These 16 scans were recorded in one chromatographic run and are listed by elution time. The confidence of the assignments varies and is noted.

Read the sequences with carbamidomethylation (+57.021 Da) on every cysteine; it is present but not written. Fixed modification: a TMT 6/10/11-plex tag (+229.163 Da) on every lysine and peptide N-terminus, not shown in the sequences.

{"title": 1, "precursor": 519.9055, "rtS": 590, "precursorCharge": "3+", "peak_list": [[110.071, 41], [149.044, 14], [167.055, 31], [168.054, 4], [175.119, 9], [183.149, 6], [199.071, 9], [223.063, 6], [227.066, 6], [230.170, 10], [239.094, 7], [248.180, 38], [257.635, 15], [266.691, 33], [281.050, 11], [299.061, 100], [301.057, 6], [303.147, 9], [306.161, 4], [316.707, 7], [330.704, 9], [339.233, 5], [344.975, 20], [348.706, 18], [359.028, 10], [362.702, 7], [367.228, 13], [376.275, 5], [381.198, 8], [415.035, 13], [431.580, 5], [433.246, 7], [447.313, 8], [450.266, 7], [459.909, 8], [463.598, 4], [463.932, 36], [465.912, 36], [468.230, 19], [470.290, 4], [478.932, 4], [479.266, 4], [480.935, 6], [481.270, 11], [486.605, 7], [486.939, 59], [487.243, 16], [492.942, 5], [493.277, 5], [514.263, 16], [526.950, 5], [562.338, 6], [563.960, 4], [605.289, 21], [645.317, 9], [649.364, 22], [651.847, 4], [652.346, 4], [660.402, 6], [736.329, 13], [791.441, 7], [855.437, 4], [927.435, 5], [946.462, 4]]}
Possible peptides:
1) HM[Oxidation]PLMHSHS[Phospho]R (prob. 0.60)
2) HM[Oxidation]PLMHS[Phospho]HSR (prob. 0.35)
Positional isomers that this scan does not fully resolve.
Identified fragments for the first candidate:
110.071,immonium H
175.119,y1
230.170,cleaved tag
257.635,b2 2+
303.147,y5-H3PO4 2+
306.161,b3 2+
339.233,a1
362.702,b4 2+
367.228,b1
381.198,y3-H3PO4
450.266,b2-CH4SO
468.230,y4-H3PO4
487.243,precursor-H3PO4 3+
514.263,b2
605.289,y5-H3PO4
660.402,b4-CH4SO
736.329,y6-H3PO4
791.441,b5-CH4SO
855.437,b5
946.462,y8-H3PO4

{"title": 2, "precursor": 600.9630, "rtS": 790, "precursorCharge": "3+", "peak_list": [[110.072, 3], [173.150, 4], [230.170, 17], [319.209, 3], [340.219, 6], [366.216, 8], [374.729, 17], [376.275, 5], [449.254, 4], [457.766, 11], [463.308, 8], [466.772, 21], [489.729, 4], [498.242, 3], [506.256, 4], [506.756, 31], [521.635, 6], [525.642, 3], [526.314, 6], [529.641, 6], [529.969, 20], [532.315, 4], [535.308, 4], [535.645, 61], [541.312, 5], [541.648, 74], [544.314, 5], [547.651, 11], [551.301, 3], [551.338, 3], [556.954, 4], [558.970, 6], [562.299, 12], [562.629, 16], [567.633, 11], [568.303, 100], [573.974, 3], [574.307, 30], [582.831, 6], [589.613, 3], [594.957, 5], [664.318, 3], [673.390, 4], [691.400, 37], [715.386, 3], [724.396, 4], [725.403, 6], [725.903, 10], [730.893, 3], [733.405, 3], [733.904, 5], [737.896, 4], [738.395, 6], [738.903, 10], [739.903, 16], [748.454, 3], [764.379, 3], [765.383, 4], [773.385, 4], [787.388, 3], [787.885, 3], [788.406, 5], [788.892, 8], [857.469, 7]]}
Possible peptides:
1) HRRS[Phospho]PS[Phospho]PMSK (prob. 0.99)
Mods: phosphorylation on S4 and phosphorylation on S6
Calculated mass: 1799.8673 Da
Precursor error: -0.1 ppm
Identified fragments:
110.072,immonium H
230.170,cleaved tag
340.219,b3 2+
374.729,b4-H3PO4 2+
376.275,y1
463.308,y2
506.756,b6-H3PO4 2+
568.303,precursor-H3PO4 3+
594.957,precursor-H2O 3+
664.318,b9-H3PO4 2+
673.390,y4-H2O
691.400,y4
748.454,b4-H3PO4
857.469,y6-H3PO4

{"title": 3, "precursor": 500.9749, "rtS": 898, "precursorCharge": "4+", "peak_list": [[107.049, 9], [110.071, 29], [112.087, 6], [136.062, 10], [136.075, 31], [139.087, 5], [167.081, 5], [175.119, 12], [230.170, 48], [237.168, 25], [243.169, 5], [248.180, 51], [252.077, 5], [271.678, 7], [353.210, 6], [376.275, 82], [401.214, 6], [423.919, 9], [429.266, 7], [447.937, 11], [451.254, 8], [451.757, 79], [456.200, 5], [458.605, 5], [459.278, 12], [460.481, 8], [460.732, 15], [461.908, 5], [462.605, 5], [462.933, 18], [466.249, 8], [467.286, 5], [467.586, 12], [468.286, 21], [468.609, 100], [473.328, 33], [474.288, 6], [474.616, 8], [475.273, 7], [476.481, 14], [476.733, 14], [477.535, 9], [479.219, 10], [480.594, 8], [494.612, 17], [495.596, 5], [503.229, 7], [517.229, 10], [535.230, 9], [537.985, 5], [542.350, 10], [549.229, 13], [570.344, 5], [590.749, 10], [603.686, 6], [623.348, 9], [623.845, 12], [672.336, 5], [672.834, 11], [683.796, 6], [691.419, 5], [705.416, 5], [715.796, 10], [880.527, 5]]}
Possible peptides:
1) DDM[Oxidation]SHEHTYS[Phospho]PK (prob. 0.85)
Mods: oxidation on M3 and phosphorylation on S10
Calculated mass: 1999.8753 Da
Precursor error: -2.4 ppm
Identified fragments:
110.071,immonium H
136.075,immonium Y
230.170,cleaved tag
237.168,y2 2+
271.678,y3-H3PO4 2+
353.210,y4-H3PO4 2+
376.275,y1
473.328,y2
476.481,precursor-H3PO4 4+
476.733,precursor-H3PO4 4+ isotope
542.350,y3-H3PO4
549.229,b7 2+
590.749,b8-H2O 2+
705.416,y4-H3PO4
715.796,b10-H3PO4 2+

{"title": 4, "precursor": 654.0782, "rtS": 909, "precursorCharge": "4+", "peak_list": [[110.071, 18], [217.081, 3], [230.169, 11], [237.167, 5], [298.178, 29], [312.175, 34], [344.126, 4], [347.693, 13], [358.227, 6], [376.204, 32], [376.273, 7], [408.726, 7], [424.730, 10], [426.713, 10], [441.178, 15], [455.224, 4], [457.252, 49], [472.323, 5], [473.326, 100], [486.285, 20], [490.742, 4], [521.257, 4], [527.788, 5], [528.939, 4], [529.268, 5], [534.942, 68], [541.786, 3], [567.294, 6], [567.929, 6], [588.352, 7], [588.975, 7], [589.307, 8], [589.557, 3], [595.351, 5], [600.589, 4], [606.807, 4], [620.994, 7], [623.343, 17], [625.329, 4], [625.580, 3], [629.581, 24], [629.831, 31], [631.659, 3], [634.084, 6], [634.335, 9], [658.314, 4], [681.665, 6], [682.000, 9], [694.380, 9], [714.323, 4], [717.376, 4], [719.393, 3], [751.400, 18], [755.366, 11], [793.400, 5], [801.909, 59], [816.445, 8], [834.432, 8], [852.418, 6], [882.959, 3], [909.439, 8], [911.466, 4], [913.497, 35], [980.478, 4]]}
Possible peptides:
1) QQHAGPPHSHRGT[Phospho]PPMDPK (prob. 0.60)
2) QQHAGPPHS[Phospho]HRGTPPMDPK (prob. 0.40)
Positional isomers that this scan does not fully resolve.
Identified fragments for the first candidate:
110.071,immonium H
230.169,cleaved tag
237.167,y2 2+
312.175,b3 2+
344.126,int(PMD)
347.693,b4 2+
358.227,b1
376.204,b5 2+
376.273,y1
408.726,y5 2+
424.730,b6 2+
441.178,int(PPMD)
457.252,y6 2+
473.326,y2
486.285,b2
541.786,b8 2+
588.352,y3
595.351,a3
623.343,b3
629.581,precursor-H3PO4 4+
629.831,precursor-H3PO4 4+ isotope
694.380,b4
714.323,b17 3+
717.376,y11-H3PO4 2+
719.393,y4
751.400,b5
801.909,b13-H3PO4 2+
816.445,y5
834.432,y13-H3PO4 2+
882.959,y14-H3PO4 2+
911.466,y15-H3PO4 2+
913.497,y6

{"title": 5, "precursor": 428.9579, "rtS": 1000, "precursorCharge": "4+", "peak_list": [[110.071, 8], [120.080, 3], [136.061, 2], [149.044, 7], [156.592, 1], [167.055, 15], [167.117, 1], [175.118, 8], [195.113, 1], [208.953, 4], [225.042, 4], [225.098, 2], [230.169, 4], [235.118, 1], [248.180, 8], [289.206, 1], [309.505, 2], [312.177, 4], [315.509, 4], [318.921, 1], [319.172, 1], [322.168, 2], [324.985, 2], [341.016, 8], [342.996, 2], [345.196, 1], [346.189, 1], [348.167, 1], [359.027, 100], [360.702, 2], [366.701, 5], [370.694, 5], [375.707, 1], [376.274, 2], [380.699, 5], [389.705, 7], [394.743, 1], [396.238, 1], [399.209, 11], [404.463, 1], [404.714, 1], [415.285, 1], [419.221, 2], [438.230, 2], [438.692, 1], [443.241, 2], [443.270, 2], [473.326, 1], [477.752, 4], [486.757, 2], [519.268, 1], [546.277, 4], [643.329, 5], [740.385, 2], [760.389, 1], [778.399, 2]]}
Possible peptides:
1) SSAS[Phospho]PHPPPFSHR (prob. 0.85)
2) SS[Phospho]ASPHPPPFSHR (prob. 0.10)
3) S[Phospho]SASPHPPPFSHR (prob. 0.05)
Positional isomers that this scan does not fully resolve.
Mods: phosphorylation on S4
Calculated mass: 1711.8035 Da
Precursor error: -0.6 ppm
Identified fragments for the first candidate:
110.071,immonium H
120.080,immonium F
156.592,y2 2+
175.118,y1
230.169,cleaved tag
289.206,a1
312.177,y2
322.168,y5 2+
370.694,y6 2+
389.705,b6-H3PO4 2+
399.209,y3
404.463,precursor-H3PO4 4+
404.714,precursor-H3PO4 4+ isotope
419.221,y7 2+
438.230,b7-H3PO4 2+
438.692,b6 2+
486.757,b8-H3PO4 2+
546.277,y4
643.329,y5
740.385,y6
778.399,b6-H3PO4

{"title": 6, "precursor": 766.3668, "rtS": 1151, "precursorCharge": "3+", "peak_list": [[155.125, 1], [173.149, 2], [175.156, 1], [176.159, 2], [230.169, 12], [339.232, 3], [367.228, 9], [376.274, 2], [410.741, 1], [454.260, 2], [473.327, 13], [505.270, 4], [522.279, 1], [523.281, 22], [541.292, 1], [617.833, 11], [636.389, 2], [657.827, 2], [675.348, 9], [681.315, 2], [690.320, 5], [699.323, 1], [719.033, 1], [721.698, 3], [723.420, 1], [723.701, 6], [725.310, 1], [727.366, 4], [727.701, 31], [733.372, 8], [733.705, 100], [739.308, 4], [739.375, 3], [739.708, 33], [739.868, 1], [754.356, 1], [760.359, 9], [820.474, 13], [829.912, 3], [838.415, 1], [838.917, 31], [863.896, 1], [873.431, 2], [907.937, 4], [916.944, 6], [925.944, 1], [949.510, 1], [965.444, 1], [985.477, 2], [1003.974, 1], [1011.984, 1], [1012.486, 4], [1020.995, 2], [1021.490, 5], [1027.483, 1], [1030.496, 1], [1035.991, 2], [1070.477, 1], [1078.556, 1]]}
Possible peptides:
1) HSS[Phospho]PTEDREEPSYPK (prob. 0.65)
2) HSSPT[Phospho]EDREEPSYPK (prob. 0.35)
Positional isomers that this scan does not fully resolve.
Identified fragments for the first candidate:
230.169,cleaved tag
339.232,a1
367.228,b1
376.274,y1
410.741,y5 2+
454.260,b2
473.327,y2
523.281,b3-H3PO4
617.833,y8 2+
636.389,y3
675.348,y9 2+
690.320,b10-H3PO4 2+
723.420,y4
733.705,precursor-H3PO4 3+
739.308,b10 2+
739.868,y10 2+
760.359,precursor-H2O 3+
820.474,y5
829.912,y12-H2O 2+
838.917,y12 2+
863.896,b13-H3PO4 2+
873.431,y13-H3PO4 2+
916.944,y14-H3PO4 2+
949.510,y6
965.444,b7-H3PO4
1078.556,y7

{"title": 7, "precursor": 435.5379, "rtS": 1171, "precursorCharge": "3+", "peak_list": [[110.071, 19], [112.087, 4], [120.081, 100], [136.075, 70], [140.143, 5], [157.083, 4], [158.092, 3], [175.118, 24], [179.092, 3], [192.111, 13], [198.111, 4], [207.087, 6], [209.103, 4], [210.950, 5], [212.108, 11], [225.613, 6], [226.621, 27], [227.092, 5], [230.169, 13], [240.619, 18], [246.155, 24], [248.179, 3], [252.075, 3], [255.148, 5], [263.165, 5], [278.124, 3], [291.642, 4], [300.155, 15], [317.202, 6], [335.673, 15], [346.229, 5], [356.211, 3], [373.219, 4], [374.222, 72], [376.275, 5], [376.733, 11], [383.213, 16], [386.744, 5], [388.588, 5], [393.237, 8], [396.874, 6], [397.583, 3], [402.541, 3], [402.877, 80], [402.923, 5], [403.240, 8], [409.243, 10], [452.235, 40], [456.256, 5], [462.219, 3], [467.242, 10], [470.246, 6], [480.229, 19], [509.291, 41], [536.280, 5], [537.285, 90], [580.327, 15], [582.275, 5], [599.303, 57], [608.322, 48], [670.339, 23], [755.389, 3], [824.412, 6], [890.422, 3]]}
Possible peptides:
1) SGYAFS[Phospho]HAR (prob. 0.99)
Mods: phosphorylation on S6
Calculated mass: 1303.5913 Da
Precursor error: +0.4 ppm
Identified fragments:
110.071,immonium H
112.087,immonium R-NH3
120.081,immonium F
136.075,immonium Y
158.092,y1-NH3
175.118,y1
192.111,y3 2+
209.103,int(HA)
226.621,y4-H3PO4 2+
230.169,cleaved tag
246.155,y2
300.155,y5-H3PO4 2+
317.202,b1
335.673,y6-H3PO4 2+
346.229,a2
356.211,b2-H2O
374.222,b2
383.213,y3
402.877,precursor-H3PO4 3+
452.235,y4-H3PO4
509.291,a3
537.285,b3
580.327,a4
599.303,y5-H3PO4
608.322,b4
670.339,y6-H3PO4
755.389,b5
824.412,b6-H3PO4
890.422,y8-H3PO4

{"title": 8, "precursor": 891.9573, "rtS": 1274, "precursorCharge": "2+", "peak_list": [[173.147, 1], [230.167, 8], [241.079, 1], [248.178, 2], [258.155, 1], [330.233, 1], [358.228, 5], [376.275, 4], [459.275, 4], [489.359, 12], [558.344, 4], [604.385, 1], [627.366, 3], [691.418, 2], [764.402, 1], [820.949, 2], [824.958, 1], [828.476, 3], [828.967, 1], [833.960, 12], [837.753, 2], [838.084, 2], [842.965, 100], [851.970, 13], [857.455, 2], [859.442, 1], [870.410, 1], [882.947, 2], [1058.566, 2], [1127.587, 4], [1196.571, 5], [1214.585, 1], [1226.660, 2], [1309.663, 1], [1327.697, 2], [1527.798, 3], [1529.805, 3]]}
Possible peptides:
1) QTVS[Phospho]TEHSDLK (prob. 0.98)
Mods: phosphorylation on S4
Calculated mass: 1781.8966 Da
Precursor error: +1.9 ppm
Identified fragments:
230.167,cleaved tag
330.233,a1
358.228,b1
376.275,y1
459.275,b2
489.359,y2
558.344,b3
604.385,y3
627.366,b4-H3PO4
691.418,y4
828.476,y5
842.965,precursor-H3PO4 2+
857.455,b6-H3PO4
882.947,precursor-H2O 2+
1058.566,y7
1127.587,y8-H3PO4
1196.571,b9-H3PO4
1226.660,y9-H3PO4
1309.663,b10-H3PO4
1327.697,y10-H3PO4

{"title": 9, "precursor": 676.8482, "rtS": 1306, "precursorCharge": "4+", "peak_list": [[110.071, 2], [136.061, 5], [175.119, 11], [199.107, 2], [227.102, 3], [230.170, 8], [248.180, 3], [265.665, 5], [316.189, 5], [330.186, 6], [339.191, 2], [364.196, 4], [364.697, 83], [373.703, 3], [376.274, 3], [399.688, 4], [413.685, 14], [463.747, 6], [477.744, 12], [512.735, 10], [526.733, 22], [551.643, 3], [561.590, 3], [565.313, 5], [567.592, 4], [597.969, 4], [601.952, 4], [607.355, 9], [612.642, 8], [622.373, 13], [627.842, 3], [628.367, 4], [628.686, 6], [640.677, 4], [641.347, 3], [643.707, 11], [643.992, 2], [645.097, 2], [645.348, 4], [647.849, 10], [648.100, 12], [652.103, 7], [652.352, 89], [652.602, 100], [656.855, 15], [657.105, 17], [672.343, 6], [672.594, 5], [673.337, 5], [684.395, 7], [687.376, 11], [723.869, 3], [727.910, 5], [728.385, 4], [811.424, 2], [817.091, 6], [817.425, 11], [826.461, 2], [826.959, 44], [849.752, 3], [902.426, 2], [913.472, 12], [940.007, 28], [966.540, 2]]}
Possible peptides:
1) SGRES[Phospho]PEPTSPKPEPTSNIR (prob. 0.90)
Mods: phosphorylation on S5
Calculated mass: 2703.3635 Da
Precursor error: +0.1 ppm
Identified fragments:
175.119,y1
199.107,int(PT)
227.102,int(PE)
230.170,cleaved tag
265.665,b3 2+
330.186,b4 2+
364.697,b5-H3PO4 2+
413.685,b5 2+
477.744,b7-H3PO4 2+
526.733,b7 2+
551.643,y13 3+
597.969,b12 3+
652.352,precursor-H3PO4 4+
652.602,precursor-H3PO4 4+ isotope
672.343,precursor-H2O 4+
672.594,precursor-NH3 4+
673.337,b14 3+
684.395,y10 2+
687.376,y6
727.910,y11 2+
728.385,b5-H3PO4
826.959,y13 2+
913.472,y8
940.007,y15 2+

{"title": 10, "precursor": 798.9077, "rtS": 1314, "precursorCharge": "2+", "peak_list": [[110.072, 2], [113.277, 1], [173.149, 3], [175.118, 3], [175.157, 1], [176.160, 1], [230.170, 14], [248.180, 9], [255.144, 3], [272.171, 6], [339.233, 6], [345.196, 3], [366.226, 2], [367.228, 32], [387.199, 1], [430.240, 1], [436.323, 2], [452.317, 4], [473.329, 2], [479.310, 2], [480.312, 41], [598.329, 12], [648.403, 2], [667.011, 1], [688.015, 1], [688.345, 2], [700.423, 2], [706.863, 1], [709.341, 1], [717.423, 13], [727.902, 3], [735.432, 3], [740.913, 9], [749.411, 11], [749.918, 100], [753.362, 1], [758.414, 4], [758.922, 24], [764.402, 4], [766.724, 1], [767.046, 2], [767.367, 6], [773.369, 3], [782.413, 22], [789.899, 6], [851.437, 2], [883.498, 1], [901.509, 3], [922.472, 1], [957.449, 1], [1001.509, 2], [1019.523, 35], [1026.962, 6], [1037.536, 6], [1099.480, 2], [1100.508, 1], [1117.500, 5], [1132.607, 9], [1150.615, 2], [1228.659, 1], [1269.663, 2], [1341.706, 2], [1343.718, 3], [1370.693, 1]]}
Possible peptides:
1) HLPAS[Phospho]PSPAGTPR (prob. 0.85)
2) HLPASPS[Phospho]PAGTPR (prob. 0.15)
Positional isomers that this scan does not fully resolve.
Mods: phosphorylation on S5
Calculated mass: 1595.8024 Da
Precursor error: -1.0 ppm
Identified fragments for the first candidate:
110.072,immonium H
175.118,y1
230.170,cleaved tag
255.144,y2-NH3
272.171,y2
339.233,a1
367.228,b1
430.240,y4
452.317,a2
480.312,b2
598.329,y6
648.403,b4
717.423,b5-H3PO4
749.918,precursor-H3PO4 2+
764.402,y8-H2O
782.413,y8
789.899,precursor-H2O 2+
851.437,y9-H3PO4
901.509,b7-H3PO4
922.472,y10-H3PO4
1019.523,y11-H3PO4
1099.480,y11-H2O
1117.500,y11
1132.607,y12-H3PO4

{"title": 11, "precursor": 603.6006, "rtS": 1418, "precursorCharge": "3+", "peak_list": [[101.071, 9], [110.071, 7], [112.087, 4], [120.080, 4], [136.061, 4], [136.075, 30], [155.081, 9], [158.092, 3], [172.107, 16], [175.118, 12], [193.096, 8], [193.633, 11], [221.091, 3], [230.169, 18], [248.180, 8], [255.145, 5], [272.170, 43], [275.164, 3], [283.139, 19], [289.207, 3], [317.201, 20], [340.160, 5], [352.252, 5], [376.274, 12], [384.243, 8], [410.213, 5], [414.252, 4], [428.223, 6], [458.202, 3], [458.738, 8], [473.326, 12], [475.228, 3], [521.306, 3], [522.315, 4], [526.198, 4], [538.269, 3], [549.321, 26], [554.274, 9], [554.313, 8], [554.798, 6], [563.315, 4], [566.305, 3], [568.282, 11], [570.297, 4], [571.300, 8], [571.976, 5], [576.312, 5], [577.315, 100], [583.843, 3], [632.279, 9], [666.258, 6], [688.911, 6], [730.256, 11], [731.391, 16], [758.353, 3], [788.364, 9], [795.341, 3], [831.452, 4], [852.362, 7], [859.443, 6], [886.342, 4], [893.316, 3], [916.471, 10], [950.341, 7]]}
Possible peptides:
1) SPYPGQGYGM[Oxidation]SS[Phospho]PR (prob. 0.90)
2) SPYPGQGYGM[Oxidation]S[Phospho]SPR (prob. 0.10)
Positional isomers that this scan does not fully resolve.
Mods: oxidation on M10 and phosphorylation on S12
Calculated mass: 1807.7803 Da
Precursor error: -0.2 ppm
Identified fragments for the first candidate:
101.071,immonium Q
112.087,immonium R-NH3
136.075,immonium Y
155.081,int(PG)
158.092,y1-NH3
175.118,y1
193.096,int(GY-CO)
221.091,int(GY)
230.169,cleaved tag
255.145,y2-NH3
272.170,y2
283.139,int(PGQ)
289.207,a1
317.201,b1
340.160,int(PGQG)
414.252,b2
428.223,y4-H3PO4
526.198,y4
549.321,a3
577.315,b3
632.279,y6-H3PO4
666.258,y6-CH4SO
730.256,y6
731.391,b5
795.341,y7-H3PO4
831.452,a6
852.362,y8-H3PO4
859.443,b6
886.342,y8-CH4SO
893.316,y7
916.471,b7
950.341,y8

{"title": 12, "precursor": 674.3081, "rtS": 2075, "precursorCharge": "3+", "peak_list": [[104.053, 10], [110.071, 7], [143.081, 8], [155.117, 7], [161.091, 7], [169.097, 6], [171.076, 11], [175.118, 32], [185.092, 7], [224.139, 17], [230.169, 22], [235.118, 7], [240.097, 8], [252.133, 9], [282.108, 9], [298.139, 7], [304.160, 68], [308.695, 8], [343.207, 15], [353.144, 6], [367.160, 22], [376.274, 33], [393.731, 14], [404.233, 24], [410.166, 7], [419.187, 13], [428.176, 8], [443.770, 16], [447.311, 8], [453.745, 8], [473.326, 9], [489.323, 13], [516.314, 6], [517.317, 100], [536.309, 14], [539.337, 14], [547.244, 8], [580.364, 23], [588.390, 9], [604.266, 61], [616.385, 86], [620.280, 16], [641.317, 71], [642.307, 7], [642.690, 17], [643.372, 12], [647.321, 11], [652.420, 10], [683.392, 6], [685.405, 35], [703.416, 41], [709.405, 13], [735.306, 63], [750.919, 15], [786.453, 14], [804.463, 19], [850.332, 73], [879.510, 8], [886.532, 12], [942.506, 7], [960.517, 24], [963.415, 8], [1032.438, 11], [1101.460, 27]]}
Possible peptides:
1) SSLVSTSS[Phospho]LDMGQDER (prob. 0.70)
2) SSLVSTS[Phospho]SLDMGQDER (prob. 0.25)
Positional isomers that this scan does not fully resolve.
Identified fragments for the first candidate:
104.053,immonium M
175.118,y1
230.169,cleaved tag
304.160,y2
404.233,b2
419.187,y3
489.323,a3
517.317,b3
547.244,y4
588.390,a4
604.266,y5
616.385,b4
685.405,b5-H2O
703.416,b5
735.306,y6
786.453,b6-H2O
804.463,b6
850.332,y7
960.517,b8-H3PO4
963.415,y8
1032.438,y9-H3PO4

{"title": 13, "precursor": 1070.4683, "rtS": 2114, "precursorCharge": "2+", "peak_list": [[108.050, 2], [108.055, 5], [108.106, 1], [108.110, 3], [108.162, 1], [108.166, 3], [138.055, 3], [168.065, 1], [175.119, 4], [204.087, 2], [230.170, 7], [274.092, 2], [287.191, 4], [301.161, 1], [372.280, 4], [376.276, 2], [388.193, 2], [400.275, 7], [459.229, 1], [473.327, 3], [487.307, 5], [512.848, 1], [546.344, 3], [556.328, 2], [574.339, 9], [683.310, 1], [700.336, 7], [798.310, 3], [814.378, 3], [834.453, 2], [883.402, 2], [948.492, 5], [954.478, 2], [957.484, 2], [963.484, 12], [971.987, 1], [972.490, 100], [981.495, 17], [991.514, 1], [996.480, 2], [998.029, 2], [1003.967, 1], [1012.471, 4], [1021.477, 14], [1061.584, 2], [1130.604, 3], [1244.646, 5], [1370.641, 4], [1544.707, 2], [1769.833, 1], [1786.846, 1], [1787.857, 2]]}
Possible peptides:
1) GISSPYNLS[Phospho]NPGSASGS[Phospho]R (prob. 0.80)
2) GISSPYNLS[Phospho]NPGSAS[Phospho]GSR (prob. 0.20)
Positional isomers that this scan does not fully resolve.
Identified fragments for the first candidate:
175.119,y1
230.170,cleaved tag
287.191,b1
301.161,y3-H3PO4
372.280,a2
388.193,y4-H3PO4
400.275,b2
459.229,y5-H3PO4
487.307,b3
546.344,a4
556.328,b4-H2O
574.339,b4
700.336,y8-H3PO4
798.310,y8
814.378,y9-H3PO4
834.453,b6
948.492,b7
1021.477,precursor-H3PO4 2+
1061.584,b8
1130.604,b9-H3PO4
1244.646,b10-H3PO4

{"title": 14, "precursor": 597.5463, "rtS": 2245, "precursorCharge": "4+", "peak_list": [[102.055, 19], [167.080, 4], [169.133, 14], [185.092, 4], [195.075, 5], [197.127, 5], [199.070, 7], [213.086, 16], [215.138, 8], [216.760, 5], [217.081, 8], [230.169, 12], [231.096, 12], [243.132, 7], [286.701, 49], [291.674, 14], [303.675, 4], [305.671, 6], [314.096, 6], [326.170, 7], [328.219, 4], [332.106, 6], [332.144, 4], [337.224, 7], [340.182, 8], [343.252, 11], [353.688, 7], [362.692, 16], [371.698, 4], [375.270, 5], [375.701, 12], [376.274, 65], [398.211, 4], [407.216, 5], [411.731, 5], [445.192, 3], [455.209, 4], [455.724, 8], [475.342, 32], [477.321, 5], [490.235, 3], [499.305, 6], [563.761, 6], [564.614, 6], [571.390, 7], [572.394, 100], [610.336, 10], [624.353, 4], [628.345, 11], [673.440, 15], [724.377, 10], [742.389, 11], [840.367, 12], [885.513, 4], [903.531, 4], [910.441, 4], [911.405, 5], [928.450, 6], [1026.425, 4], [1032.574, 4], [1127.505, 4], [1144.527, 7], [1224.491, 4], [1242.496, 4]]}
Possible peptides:
1) LSS[Phospho]ENADSEIETETPVK (prob. 0.55)
2) LS[Phospho]SENADSEIETETPVK (prob. 0.40)
Positional isomers that this scan does not fully resolve.
Identified fragments for the first candidate:
102.055,immonium E
169.133,int(PV-CO)
197.127,int(PV)
199.070,int(SE-H2O)
213.086,int(ET-H2O)
215.138,int(EI-CO)
217.081,int(SE)
230.169,cleaved tag
231.096,int(ET)
243.132,int(EI)
286.701,y3 2+
314.096,int(DSE-H2O)
328.219,y4-H2O 2+
332.106,int(DSE)
332.144,int(TET)
337.224,y4 2+
343.252,b1
376.274,y1
445.192,int(DSEI)
475.342,y2
499.305,b3-H3PO4
572.394,y3
628.345,b4-H3PO4
673.440,y4
742.389,b5-H3PO4
840.367,b5
885.513,y6-H2O
903.531,y6
911.405,b6
928.450,b7-H3PO4
1026.425,b7
1032.574,y7
1144.527,b9-H3PO4
1224.491,b9-H2O
1242.496,b9

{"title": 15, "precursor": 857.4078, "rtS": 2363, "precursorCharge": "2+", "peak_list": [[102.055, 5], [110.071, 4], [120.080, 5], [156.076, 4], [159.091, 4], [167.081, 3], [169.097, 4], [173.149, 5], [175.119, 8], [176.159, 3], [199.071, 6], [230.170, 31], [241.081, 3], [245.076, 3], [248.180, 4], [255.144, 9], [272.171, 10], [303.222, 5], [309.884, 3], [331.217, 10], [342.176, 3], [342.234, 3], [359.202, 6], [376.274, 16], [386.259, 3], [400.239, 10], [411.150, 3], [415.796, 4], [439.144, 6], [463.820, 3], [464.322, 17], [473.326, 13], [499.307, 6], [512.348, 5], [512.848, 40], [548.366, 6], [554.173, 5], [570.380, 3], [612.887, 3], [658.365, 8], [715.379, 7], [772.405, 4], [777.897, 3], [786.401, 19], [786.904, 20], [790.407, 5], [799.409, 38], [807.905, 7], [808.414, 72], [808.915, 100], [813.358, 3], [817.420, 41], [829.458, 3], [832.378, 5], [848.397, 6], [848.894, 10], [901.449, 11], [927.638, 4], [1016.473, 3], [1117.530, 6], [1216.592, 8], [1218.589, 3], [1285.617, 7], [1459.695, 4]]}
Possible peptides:
1) TS[Phospho]VTDENWLSPR (prob. 0.99)
Mods: phosphorylation on S2
Calculated mass: 1712.7974 Da
Precursor error: +2.1 ppm
Identified fragments:
102.055,immonium E
159.091,immonium W
175.119,y1
230.170,cleaved tag
255.144,y2-NH3
272.171,y2
303.222,a1
331.217,b1
342.176,y3-NH3
359.202,y3
400.239,b2-H3PO4
499.307,b3-H3PO4
658.365,y5
715.379,b5-H3PO4
772.405,y6
808.414,precursor-H3PO4 2+
808.915,precursor-H3PO4 2+ isotope
813.358,b5
848.397,precursor-H2O 2+
848.894,precursor-NH3 2+
901.449,y7
1016.473,y8
1117.530,y9
1216.592,y10
1285.617,y11-H3PO4

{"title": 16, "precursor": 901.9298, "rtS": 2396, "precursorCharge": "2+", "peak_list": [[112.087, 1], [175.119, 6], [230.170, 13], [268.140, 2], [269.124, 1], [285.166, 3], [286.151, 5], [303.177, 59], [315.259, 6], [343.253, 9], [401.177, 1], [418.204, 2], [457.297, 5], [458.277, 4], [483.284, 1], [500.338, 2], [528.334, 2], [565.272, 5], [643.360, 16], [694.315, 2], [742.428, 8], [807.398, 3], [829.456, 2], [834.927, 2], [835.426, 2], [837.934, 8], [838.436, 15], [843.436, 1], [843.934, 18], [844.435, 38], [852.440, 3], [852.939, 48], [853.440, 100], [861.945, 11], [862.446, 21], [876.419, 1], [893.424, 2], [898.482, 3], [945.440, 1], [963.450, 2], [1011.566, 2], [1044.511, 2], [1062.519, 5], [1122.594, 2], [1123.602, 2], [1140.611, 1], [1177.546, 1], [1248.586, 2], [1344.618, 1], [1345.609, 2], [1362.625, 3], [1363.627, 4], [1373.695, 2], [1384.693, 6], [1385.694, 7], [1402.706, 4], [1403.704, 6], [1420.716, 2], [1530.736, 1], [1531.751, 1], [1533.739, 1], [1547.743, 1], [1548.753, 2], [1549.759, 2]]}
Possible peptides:
1) INADVSS[Phospho]LEFDQR (prob. 0.98)
Mods: phosphorylation on S7
Calculated mass: 1801.8450 Da
Precursor error: -0.0 ppm
Identified fragments:
112.087,immonium R-NH3
175.119,y1
230.170,cleaved tag
285.166,y2-H2O
286.151,y2-NH3
303.177,y2
315.259,a1
343.253,b1
401.177,y3-NH3
418.204,y3
457.297,b2
500.338,a3
528.334,b3
565.272,y4
643.360,b4
694.315,y5
742.428,b5
807.398,y6
829.456,b6
852.939,precursor-H3PO4 2+
876.419,y7-H3PO4
898.482,b7-H3PO4
963.450,y8-H3PO4
1011.566,b8-H3PO4
1062.519,y9-H3PO4
1140.611,b9-H3PO4
1177.546,y10-H3PO4
1248.586,y11-H3PO4
1362.625,y12-H3PO4
1363.627,y12-H3PO4 isotope
1402.706,b11-H3PO4
1403.704,b11-H3PO4 isotope

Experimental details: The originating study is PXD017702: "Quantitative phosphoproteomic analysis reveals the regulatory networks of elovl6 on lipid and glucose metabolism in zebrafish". Taxon: Danio rerio. The sample: material: liver; extract: IMAC phosphopeptide enrichment; tmt mix: wild type and elovl6 knockout livers. The proteins were cleaved with trypsin. The peptide ions were fragmented by HCD; the mass spectrometer was Q Exactive Plus.